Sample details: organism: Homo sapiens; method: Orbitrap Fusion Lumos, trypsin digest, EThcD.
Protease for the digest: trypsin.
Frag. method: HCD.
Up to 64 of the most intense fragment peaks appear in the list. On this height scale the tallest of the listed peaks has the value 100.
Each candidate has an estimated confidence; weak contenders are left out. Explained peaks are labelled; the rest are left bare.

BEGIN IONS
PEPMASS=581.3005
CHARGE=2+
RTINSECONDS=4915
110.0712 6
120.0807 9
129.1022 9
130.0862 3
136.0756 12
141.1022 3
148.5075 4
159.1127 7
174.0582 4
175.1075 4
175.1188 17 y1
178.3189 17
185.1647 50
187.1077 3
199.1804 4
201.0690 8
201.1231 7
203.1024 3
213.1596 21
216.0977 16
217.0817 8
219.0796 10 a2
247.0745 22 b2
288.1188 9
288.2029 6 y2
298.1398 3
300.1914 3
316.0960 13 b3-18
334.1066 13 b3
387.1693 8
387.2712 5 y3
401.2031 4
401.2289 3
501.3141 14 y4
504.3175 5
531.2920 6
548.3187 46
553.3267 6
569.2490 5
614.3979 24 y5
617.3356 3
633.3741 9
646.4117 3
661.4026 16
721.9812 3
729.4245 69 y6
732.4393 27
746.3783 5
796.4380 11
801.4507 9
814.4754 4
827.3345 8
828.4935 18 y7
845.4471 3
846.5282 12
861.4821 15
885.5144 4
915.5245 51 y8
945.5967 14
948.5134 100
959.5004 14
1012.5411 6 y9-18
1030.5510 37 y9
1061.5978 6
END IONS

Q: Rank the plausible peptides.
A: MDSVDLNVLR
Conf.: confident, 99%
Probably co-isolated: VLSEALPYIR (2+), giving b2 = 213.1596; b3 = 300.1914; y4 = 548.3187; y5 = 661.4026; y6 = 732.4393; y7 = 861.4821; y8 = 948.5134; y9 = 1061.5978